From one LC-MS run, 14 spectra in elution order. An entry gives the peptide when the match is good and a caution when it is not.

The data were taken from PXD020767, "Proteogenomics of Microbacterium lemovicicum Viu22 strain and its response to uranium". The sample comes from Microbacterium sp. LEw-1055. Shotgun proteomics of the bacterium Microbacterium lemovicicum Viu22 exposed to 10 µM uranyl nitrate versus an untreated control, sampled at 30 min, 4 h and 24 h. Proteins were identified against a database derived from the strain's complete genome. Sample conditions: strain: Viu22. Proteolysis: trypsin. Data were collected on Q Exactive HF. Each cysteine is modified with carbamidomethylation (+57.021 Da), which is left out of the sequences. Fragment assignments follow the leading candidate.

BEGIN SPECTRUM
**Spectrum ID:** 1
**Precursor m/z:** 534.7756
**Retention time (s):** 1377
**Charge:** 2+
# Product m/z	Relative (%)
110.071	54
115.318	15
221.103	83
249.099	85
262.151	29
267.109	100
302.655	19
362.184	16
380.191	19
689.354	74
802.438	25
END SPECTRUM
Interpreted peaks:
| m/z | ion |
|---|---|
| 267.109 | b2 |
| 249.099 | b2-H2O |
| 689.354 | y6 |
| 110.071 | H immonium |
| 262.151 | y2 |
| 802.438 | y7 |
| 380.191 | b3 |
| 362.184 | b3-H2O |
Matches:
- EHLAINESR | 0.90
Formula: C44H73N15O16
Precursor error: +0.6 ppm
Bond coverage: 3 of 8
Measured neutral mass: 1067.537 Da
Stretches of unproven order: E1-H2, A4-E7, S8-R9

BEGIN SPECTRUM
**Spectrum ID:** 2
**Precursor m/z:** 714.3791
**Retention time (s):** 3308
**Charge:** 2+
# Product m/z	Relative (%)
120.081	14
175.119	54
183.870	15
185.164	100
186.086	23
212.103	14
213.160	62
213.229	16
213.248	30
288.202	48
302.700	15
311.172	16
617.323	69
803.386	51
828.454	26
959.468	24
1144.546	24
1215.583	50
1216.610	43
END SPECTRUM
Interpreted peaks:
| m/z | ion |
|---|---|
| 185.164 | a2 |
| 617.323 | y5 |
| 213.160 | b2 |
| 175.119 | y1 |
| 803.386 | y7 |
| 1215.583 | y13 |
| 1144.546 | y12 |
| 959.468 | y9 |
| 186.086 | int. AGG |
Matches:
- LVAGGAGVADAEIER | 0.90
Formula: C60H102N18O22
Precursor error: +1.4 ppm
Bond coverage: 6 of 14
Measured neutral mass: 1426.744 Da
Stretches of unproven order: L1-V2, G4-A6, G7-V8, A9-D10, A11-E14

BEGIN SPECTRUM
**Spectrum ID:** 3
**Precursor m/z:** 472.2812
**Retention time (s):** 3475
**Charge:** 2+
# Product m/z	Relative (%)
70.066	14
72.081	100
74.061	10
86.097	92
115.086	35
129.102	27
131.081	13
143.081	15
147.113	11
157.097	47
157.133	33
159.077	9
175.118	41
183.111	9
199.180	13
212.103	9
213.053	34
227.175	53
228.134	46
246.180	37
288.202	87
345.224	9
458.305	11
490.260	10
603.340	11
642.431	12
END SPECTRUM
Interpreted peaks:
| m/z | ion |
|---|---|
| 72.081 | V immonium |
| 86.097 | L/I immonium |
| 288.202 | y2 |
| 227.175 | int. II |
| 157.097 | b2 |
| 228.134 | b3 |
| 175.118 | y1 |
| 129.102 | a2 |
| 199.180 | int. II-CO |
| 603.340 | y5 |
| 490.260 | y4 |
Matches:
- VGAIISDIR | 0.99
Formula: C41H74N12O13
Precursor error: -2.1 ppm
Bond coverage: 6 of 8
Measured neutral mass: 942.548 Da
Stretches of unproven order: V1-G2, S6-D7

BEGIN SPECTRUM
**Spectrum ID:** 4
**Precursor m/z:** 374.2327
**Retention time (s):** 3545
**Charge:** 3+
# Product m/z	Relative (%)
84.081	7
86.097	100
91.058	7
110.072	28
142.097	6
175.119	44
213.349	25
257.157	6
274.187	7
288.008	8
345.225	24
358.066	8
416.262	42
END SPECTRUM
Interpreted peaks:
| m/z | ion |
|---|---|
| 86.097 | L/I immonium |
| 175.119 | y1 |
| 416.262 | y4 |
| 110.072 | H immonium |
| 345.225 | y3 |
| 274.187 | y2 |
| 257.157 | y2-NH3 |
Matches:
- LLHEVIAAVR | 0.90
Formula: C51H89N15O13
Precursor error: -0.1 ppm
Bond coverage: 4 of 9
Measured neutral mass: 1119.676 Da
Stretches of unproven order: L1-I6

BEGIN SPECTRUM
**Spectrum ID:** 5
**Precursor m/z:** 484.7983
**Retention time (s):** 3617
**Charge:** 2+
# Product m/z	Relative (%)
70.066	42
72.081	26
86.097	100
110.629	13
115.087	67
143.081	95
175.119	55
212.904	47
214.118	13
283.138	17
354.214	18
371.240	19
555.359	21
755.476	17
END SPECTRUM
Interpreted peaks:
| m/z | ion |
|---|---|
| 86.097 | L/I immonium |
| 143.081 | b2 |
| 115.087 | a2 |
| 175.119 | y1 |
| 70.066 | P immonium |
| 72.081 | V immonium |
| 555.359 | y5 |
| 371.240 | y3 |
| 354.214 | y3-NH3 |
| 283.138 | b4-H2O |
| 755.476 | y7 |
| 214.118 | b3 |
Matches:
- AAASLALPVR | 0.99
Formula: C43H77N13O12
Precursor error: +0.6 ppm
Bond coverage: 5 of 9
Measured neutral mass: 967.582 Da
Stretches of unproven order: S4-L5, A6-L7, P8-V9

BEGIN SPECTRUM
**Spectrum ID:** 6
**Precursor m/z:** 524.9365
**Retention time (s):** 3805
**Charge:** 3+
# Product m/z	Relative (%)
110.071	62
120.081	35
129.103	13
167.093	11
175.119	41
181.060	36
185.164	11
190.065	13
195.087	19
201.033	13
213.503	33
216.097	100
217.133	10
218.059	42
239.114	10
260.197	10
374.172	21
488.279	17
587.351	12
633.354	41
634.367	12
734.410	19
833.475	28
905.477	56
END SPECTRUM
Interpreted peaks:
| m/z | ion |
|---|---|
| 110.071 | H immonium |
| 905.477 | y8 |
| 218.059 | b2 |
| 175.119 | y1 |
| 120.081 | F immonium |
| 734.410 | y6 |
| 195.087 | int. HG |
| 488.279 | y4 |
| 190.065 | a2 |
| 587.351 | y5 |
| 167.093 | int. HG-CO |
| 239.114 | int. TH |
Matches:
- GCVLTHGNFVELAR | 0.90
Formula: C68H109N21O20S
Precursor error: -0.1 ppm
Bond coverage: 6 of 13
Measured neutral mass: 1571.788 Da
Stretches of unproven order: G1-C2, V3-H6, G7-N8, E11-A13

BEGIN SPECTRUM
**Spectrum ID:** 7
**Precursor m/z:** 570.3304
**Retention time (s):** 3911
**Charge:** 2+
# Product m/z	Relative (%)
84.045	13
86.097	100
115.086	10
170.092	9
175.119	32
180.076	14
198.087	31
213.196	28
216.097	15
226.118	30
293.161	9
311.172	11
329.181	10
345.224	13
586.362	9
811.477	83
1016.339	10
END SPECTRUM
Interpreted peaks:
| m/z | ion |
|---|---|
| 86.097 | L/I immonium |
| 811.477 | y7 |
| 175.119 | y1 |
| 198.087 | b2-H2O |
| 226.118 | int. PQ |
| 216.097 | b2 |
| 84.045 | Q-NH3 immonium |
| 345.224 | y3 |
| 311.172 | b3-H2O |
| 329.181 | b3 |
| 586.362 | y5 |
Matches:
- QSLPQLQGLR | 0.99
Formula: C49H86N16O15
Precursor error: +0.3 ppm
Bond coverage: 5 of 9
Measured neutral mass: 1138.646 Da
Stretches of unproven order: Q1-S2, P4-Q5, L6-Q7, G8-L9

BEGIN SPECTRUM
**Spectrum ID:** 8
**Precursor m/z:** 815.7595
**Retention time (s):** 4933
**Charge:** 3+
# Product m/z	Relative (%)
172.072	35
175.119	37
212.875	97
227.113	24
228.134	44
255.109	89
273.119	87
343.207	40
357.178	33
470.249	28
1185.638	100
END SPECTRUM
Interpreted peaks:
| m/z | ion |
|---|---|
| 1185.638 | y11 |
| 255.109 | b3-H2O |
| 273.119 | b3 |
| 228.134 | int. IN |
| 175.119 | y1 |
| 172.072 | b2 |
| 357.178 | int. NLE |
| 470.249 | y4 |
| 227.113 | y4-NH3(2+) |
Matches:
- GNTINLEFVSANPTGPLHIGHTR | 0.60
- anything else | 0.40
Measured neutral mass: 2444.257 Da

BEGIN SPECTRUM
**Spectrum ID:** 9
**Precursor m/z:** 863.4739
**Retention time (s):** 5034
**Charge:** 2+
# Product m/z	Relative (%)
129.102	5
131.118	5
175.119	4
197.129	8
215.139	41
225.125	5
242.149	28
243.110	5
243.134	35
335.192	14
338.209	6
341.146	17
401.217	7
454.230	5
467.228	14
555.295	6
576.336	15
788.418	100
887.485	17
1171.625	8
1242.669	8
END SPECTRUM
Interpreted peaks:
| m/z | ion |
|---|---|
| 788.418 | y7 |
| 215.139 | a2 |
| 243.134 | b2 |
| 242.149 | int. IQ |
| 341.146 | int. PDQ |
| 887.485 | y8 |
| 576.336 | y5 |
| 335.192 | y3 |
| 1242.669 | y12 |
| 197.129 | int. VP |
| 1171.625 | y11 |
| 338.209 | b3-H2O |
| 129.102 | y1-H2O |
| 454.230 | int. PDQL |
| 225.125 | b2-H2O |
| 243.110 | int. AGN |
Matches:
- EIIQAGNLVPDQLTSK | 0.90
Formula: C75H128N20O26
Precursor error: +1.4 ppm
Bond coverage: 7 of 15
Measured neutral mass: 1724.933 Da
Stretches of unproven order: E1-I2, I3-Q4, G6-L8, P10-D11, Q12-L13, T14-K16

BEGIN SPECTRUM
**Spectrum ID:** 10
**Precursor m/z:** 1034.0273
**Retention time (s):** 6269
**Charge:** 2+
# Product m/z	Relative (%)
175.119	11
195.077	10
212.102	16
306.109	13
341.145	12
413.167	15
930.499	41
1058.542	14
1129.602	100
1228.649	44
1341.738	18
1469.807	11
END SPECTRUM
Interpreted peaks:
| m/z | ion |
|---|---|
| 1129.602 | y11 |
| 1228.649 | y12 |
| 930.499 | y9 |
| 1341.738 | y13 |
| 212.102 | b2 |
| 413.167 | int. PEAD |
| 1058.542 | y10 |
| 341.145 | b3 |
| 175.119 | y1 |
| 1469.807 | y14 |
| 195.077 | b2-NH3 |
Matches:
- NPEADAQLVAQGVAEQLSAR | 0.90
Formula: C86H143N27O32
Precursor error: +0.4 ppm
Bond coverage: 9 of 19
From protein: Small ribosomal subunit protein uS3 (rpsC, A0A2T7WQT6)
Measured neutral mass: 2066.040 Da
Stretches of unproven order: N1-P2, A4-A6, G12-A19

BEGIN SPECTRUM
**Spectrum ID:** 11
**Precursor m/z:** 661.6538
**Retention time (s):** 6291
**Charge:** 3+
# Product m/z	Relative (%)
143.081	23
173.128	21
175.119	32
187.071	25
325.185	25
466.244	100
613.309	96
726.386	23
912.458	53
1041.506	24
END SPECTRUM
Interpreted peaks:
| m/z | ion |
|---|---|
| 466.244 | y4 |
| 613.309 | y5 |
| 912.458 | y8 |
| 175.119 | y1 |
| 325.185 | b4-H2O |
| 187.071 | int. DA |
| 1041.506 | y9 |
| 143.081 | b2 |
| 726.386 | y6 |
Matches:
- AASLAAGDADVEGELFGFSR | 0.90
Formula: C86H131N23O31
Precursor error: +0.7 ppm
Bond coverage: 7 of 19
Measured neutral mass: 1981.940 Da
Stretches of unproven order: S3-V11, G13-E14, G17-S19

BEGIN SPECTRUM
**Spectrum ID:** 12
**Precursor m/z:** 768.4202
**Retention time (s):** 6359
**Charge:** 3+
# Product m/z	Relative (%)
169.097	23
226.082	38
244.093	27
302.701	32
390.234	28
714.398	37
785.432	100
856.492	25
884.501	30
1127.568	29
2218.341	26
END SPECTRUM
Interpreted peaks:
| m/z | ion |
|---|---|
| 785.432 | b7 |
| 226.082 | int. NE-H2O |
| 714.398 | b6 |
| 884.501 | b8 |
| 390.234 | y4 |
| 244.093 | int. NE |
| 169.097 | int. PA |
Matches:
- RMLAELAVNEPATFASLVATAK | 0.60
- anything else | 0.40
Measured neutral mass: 2302.239 Da

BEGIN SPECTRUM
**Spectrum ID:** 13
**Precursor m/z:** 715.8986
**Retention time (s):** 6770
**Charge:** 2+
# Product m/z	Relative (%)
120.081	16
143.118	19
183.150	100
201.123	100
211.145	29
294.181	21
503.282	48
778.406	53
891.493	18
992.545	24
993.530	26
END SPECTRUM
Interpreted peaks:
| m/z | ion |
|---|---|
| 201.123 | a2 |
| 183.150 | int. LP-CO |
| 778.406 | y6 |
| 503.282 | y4 |
| 211.145 | int. LP |
| 992.545 | y8 |
| 891.493 | y7 |
| 120.081 | F immonium |
Matches:
- DLPLTIFQIQDK | 0.90
Formula: C66H107N15O20
Precursor error: +0.7 ppm
Bond coverage: 4 of 11
Measured neutral mass: 1429.783 Da
Stretches of unproven order: D1-L4, F7-Q8, I9-K12

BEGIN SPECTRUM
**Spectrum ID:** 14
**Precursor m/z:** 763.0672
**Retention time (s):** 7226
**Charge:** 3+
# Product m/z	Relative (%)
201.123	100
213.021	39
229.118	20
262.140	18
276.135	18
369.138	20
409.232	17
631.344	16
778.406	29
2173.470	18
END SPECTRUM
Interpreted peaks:
| m/z | ion |
|---|---|
| 201.123 | a2 |
| 778.406 | y6 |
| 229.118 | b2 |
| 262.140 | y2 |
| 276.135 | int. FQ |
| 631.344 | y5 |
Matches:
- DLYSSYKDLPLTIFQIQDK | 0.60
- anything else | 0.40
Measured neutral mass: 2286.180 Da